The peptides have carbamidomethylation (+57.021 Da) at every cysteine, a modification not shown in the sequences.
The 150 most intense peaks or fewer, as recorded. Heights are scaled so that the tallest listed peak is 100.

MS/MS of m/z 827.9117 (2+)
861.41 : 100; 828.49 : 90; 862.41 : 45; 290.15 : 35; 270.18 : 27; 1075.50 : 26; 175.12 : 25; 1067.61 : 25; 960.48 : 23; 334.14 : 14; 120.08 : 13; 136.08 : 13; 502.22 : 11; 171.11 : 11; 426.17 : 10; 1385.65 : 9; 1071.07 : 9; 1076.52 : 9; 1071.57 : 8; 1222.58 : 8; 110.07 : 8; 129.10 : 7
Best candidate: GLVYFDVPVYPDDR
Reliability: confident, 99%
Alternatives: none
Modifications: none; Monoisotopic mass: 1653.8039 Da; Bond coverage: 9 of 13; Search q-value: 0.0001; Neutral mass: 1653.809 Da; Residues whose order the peaks leave open: G1-L2, P8-Y10, P11-D12
What each peak is:
120.08  F immonium
136.08  Y immonium
171.11  b2
175.12  y1
270.18  b3
290.15  y2
426.17  internal-YFD
502.22  y4
861.41  y7
862.41  y7 iso1
960.48  y8
1075.50  y9
1222.58  y10
1385.65  y11

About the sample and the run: The digestion used trypsin. Data acquired on Q Exactive.